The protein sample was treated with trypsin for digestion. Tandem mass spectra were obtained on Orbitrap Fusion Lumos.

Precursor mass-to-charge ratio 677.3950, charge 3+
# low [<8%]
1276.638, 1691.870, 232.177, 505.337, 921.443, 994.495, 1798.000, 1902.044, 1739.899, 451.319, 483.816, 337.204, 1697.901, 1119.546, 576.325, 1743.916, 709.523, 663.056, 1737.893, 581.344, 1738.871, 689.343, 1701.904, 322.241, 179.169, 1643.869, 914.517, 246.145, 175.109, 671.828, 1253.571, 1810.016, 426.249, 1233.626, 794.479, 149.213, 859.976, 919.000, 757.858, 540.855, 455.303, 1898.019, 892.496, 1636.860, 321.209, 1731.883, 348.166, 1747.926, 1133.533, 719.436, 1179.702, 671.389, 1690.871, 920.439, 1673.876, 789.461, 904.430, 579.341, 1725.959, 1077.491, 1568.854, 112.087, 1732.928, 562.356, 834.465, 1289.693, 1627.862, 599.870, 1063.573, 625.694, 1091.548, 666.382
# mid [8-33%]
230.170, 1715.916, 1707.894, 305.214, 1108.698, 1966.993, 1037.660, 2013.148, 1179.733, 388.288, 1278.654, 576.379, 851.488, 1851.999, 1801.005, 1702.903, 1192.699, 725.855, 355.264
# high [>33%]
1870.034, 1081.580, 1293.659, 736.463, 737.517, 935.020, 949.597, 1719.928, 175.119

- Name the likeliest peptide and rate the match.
  (tmtpro)-K(tmtpro)PDTEDK(tmtpro)ER
Reliability: 98%
Next best: n/a

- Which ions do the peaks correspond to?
  R-17 immonium at 112.09, y1 at 175.12, whole tag at 305.21, y4^2 at 426.25, b5-18^2 at 581.34, precursor-18^3 at 671.39, a1 at 709.52, y3-17 at 719.44, y3 at 736.46, b1 at 737.52, y4-17 at 834.47, y4 at 851.49, b3 at 949.60, y6-18 at 1063.57, y6 at 1081.58, y8-17 at 1276.64, y8 at 1293.66

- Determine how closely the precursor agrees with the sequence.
  With a calculated m/z of 677.3948, the error comes to +0.3 ppm.

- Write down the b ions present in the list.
  b1 and b3.